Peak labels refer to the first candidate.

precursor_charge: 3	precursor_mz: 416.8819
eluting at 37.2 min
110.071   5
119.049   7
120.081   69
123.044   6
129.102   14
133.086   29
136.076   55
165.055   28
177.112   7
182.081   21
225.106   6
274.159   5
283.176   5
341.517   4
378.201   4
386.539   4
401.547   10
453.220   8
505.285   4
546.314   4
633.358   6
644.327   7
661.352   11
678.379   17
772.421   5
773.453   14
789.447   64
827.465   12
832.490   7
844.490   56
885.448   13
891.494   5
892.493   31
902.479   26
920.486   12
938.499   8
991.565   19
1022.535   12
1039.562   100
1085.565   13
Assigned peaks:
182.081 y_1 +Y
274.159 b_4²⁺
661.352 b_5 +N
789.447 b_6 +K
920.486 b_7 +M
644.327 b_5-NH3
772.421 b_6-NH3
902.479 b_7-H2O
633.358 a_5
892.493 a_7
546.314 int. FRNK
120.081 F immonium
136.076 Y immonium
Top candidate: SRFRNKMFY, probability 0.99
Formula: C57H85N17O13S
Mass error: +0.4 ppm
Observed mass: 1247.624 Da

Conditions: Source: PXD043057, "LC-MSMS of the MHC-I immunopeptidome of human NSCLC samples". Sample from Homo sapiens. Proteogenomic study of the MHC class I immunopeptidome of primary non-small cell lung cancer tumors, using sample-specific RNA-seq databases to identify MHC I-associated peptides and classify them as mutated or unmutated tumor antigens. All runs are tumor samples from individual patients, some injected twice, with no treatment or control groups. The sample: material: lung tumor tissue; clinical group: non-small cell lung carcinoma; extract: MHC class I immunoprecipitation (W6/32), eluted peptides. The peptides were not produced by a protease digestion step. Note that the instrument was orbitrap.